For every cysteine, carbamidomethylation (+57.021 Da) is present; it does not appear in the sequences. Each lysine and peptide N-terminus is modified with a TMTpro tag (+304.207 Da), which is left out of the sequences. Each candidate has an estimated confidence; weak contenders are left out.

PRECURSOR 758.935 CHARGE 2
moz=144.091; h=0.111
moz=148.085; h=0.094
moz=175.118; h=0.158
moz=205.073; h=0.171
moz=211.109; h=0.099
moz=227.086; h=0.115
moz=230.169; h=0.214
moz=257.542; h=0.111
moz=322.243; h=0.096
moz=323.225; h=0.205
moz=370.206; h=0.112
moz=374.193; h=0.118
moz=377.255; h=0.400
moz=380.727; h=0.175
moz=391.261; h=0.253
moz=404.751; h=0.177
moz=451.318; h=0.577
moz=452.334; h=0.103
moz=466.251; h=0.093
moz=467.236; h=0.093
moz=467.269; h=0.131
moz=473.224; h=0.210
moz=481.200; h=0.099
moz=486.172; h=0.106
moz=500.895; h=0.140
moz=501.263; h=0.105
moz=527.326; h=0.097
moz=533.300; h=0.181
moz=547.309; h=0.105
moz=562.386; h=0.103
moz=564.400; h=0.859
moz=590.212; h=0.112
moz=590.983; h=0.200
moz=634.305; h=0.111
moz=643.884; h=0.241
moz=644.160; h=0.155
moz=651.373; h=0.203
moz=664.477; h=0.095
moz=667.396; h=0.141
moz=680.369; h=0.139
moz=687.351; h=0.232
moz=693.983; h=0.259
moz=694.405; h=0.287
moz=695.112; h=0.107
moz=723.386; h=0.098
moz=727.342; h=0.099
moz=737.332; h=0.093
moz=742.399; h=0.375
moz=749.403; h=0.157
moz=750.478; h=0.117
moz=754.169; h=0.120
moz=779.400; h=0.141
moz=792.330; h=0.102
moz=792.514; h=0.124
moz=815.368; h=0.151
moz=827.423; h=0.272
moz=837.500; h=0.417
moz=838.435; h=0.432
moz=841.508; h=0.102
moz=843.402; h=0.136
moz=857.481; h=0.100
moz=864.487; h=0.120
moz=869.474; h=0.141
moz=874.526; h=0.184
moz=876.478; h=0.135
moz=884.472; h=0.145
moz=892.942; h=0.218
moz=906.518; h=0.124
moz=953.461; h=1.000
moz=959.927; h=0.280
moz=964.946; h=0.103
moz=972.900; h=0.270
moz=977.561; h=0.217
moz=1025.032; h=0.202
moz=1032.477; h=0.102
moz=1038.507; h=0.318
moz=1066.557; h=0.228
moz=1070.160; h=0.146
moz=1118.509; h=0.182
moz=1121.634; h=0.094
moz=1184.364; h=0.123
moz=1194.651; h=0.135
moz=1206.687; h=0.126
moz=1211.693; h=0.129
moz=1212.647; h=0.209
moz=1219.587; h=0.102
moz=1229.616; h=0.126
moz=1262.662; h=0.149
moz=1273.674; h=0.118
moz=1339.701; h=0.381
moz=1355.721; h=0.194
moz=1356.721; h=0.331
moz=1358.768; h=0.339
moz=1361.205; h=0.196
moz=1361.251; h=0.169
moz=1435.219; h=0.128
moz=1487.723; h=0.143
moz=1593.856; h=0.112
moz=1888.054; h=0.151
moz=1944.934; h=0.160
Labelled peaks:
ion	m/z
y1	451.318
y2	564.400
y4	750.478
y5	837.500
b2	533.300
b3	680.369
b5	838.435
b6	953.461
b7	1066.557
b4-H2O	749.403
a1	391.261
Best hit: NNFSADIK, 0.98
Modified residues: only the fixed ones
Elemental formula: C55[13C]14H111N13[15N]4O20
Monoisotopic mass: 1515.8542 Da
Bond coverage: 6 of 7
Neutral mass: 1515.855 Da
Order not shown by the fragments: N1-N2

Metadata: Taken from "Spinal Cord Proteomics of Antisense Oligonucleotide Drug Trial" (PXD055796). Sample species: Homo sapiens. Experimental condition: run type: fraction series; material: spinal cord tissue; extract: high-pH reversed-phase peptide fraction; fraction: 86. Digestion was done with trypsin. Recorded with HCD fragmentation (instrument: Orbitrap Astral).